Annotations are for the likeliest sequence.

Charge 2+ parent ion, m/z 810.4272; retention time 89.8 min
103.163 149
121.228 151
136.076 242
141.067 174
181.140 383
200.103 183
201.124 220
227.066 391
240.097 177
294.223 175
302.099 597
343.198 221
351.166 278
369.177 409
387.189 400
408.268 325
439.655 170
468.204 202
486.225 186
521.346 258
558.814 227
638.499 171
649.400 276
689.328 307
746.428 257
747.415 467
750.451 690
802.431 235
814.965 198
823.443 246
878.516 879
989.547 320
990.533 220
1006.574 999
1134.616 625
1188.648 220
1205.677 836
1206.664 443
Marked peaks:
mz,ion
181.14,y_1
294.22,y_2
408.27,y_3
521.35,y_4
649.40,y_5
750.45,y_6
878.52,y_7
1006.57,y_8
1134.62,y_9
1205.68,y_10
302.10,b_3
486.23,b_5
989.55,y_8-NH3
558.81,y_9-H2O^2+
1188.65,y_10-NH3
227.07,b_2-H2O
468.20,b_5-H2O
200.10,internal-AQ
343.20,internal-TQL
Shortlist: {"EDGLAQQQTQLNLR[Label:13C(6)]": "very strong, 99%"}
PTMs: a heavy SILAC label on R14
Formula: C60[13C]6H112N22O25
Theoretical neutral mass: 1618.8370 Da
Explained intensity: 62%
Bond coverage: 11 of 13
Species: Homo sapiens
Observed mass: 1618.840 Da
Order not fixed by the main ion series: E1-G3

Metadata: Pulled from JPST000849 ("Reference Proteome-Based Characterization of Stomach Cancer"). Sample source (organism): Homo sapiens. Conditions of this sample: strain: MKN-74; material: cells; health: stomach cancer; fraction: fraction 7. The peptides result from digestion with trypsin. Note that the data were acquired on Q Exactive with HCD fragmentation.